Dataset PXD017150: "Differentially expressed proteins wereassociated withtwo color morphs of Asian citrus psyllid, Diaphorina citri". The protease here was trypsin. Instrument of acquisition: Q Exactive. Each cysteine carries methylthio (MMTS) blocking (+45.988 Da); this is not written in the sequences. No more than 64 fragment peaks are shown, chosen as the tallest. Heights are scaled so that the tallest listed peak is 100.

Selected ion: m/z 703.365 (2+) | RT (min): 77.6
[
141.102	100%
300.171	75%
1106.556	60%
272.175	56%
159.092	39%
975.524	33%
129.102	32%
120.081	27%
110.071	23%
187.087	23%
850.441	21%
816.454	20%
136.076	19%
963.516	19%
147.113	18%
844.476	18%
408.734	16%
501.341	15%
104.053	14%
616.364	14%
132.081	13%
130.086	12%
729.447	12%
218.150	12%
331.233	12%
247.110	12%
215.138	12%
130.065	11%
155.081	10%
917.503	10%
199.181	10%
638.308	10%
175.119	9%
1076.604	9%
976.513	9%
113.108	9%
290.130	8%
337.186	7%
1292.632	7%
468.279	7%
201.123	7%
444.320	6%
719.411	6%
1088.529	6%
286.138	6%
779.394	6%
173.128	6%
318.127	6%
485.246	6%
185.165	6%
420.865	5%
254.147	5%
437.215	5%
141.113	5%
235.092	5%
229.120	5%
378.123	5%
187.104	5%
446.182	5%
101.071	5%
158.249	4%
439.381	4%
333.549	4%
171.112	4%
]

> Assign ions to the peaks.
147.113 (y_1), 218.150 (y_2), 331.233 (y_3), 444.320 (y_4), 501.341 (y_5), 616.364 (y_6), 729.447 (y_7), 844.476 (y_8), 975.524 (y_9), 1106.556 (y_10), 1292.632 (y_11), 300.171 (b_2), 129.102 (y_1-H2O), 130.086 (y_1-NH3), 201.123 (y_2-NH3), 638.308 (y_11-NH3 2+), 272.175 (a_2), 171.112 (int. GL), 229.120 (int. DI), 286.138 (int. IDG), 290.130 (int. WM-CO), 318.127 (int. WM), 104.053 (imm. M), 159.092 (imm. W)

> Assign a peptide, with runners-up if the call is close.
#1 IWMMDIDGLLAK - 0.99

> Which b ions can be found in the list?
b2.